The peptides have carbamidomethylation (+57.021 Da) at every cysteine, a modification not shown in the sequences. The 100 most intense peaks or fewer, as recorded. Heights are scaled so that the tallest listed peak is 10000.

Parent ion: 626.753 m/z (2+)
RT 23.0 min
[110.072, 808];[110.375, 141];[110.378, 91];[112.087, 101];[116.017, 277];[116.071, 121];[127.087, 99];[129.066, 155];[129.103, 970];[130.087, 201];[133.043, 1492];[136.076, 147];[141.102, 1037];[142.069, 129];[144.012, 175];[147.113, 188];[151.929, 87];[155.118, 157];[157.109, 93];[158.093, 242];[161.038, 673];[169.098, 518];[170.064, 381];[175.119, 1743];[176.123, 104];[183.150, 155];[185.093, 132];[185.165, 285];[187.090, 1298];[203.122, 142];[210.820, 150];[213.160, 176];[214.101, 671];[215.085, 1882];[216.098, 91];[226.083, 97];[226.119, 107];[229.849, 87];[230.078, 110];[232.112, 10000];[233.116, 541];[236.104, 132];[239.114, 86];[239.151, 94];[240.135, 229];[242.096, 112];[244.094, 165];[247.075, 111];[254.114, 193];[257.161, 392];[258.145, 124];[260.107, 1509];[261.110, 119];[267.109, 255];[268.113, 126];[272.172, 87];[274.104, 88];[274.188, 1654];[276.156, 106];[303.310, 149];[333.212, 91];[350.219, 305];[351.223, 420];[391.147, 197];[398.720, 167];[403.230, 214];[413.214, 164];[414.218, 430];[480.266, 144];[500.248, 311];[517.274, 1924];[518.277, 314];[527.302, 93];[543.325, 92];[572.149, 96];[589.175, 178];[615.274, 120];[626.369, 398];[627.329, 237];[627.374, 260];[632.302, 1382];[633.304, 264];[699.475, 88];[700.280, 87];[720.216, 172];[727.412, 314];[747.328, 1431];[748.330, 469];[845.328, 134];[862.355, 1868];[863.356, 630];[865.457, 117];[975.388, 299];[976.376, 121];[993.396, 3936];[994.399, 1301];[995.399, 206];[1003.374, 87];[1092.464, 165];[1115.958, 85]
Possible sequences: {"CVMDDDNEVR": 0.99}
PTMs: only the fixed ones | Backbone bonds with an ion: 9 of 9 | Protein: Coatomer subunit gamma-1 (Copg1, Q9QZE5) | Residues: 516-525 | Protein's organism: Mus musculus | Precursor neutral mass: 1251.491 Da | Residues whose order the peaks leave open: none
Annotation: y1 at 175.119; y2 at 274.188; y3 at 403.230; y4 at 517.274; y5 at 632.302; y6 at 747.328; y7 at 862.355; y8 at 993.396; y9 at 1092.464; b2 at 260.107; b3 at 391.147; y1-H2O at 157.109; y1-NH3 at 158.093; y2-NH3 at 257.161; y4-NH3 at 500.248; y5-NH3 at 615.274; y7-NH3 at 845.328; y8-H2O at 975.388; y8-NH3 at 976.376; b2-H2O at 242.096; a1 at 133.043; a2 at 232.112; internal NE-CO at 216.098; internal NE-H2O at 226.083; internal DN at 230.078; internal NE at 244.094; internal MD at 247.075; immonium R-NH3 at 112.087; y1 isotope at 176.123; a2 isotope at 233.116; b2 isotope at 261.110; y4 isotope at 518.277; y5 isotope at 633.304; y6 isotope at 748.330; y7 isotope at 863.356; y8 isotope at 994.399; y8 2nd isotope at 995.399

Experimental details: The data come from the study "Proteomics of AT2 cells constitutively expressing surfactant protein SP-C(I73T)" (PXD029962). Species: Mus musculus. Sample details: strain: C57BL/6J; material: isolated lung alveolar type 2 cells; genotype: Sftpc I73T knock-in (I73T/CreERT). The protease here was trypsin. Instrument: Q Exactive HF, HCD.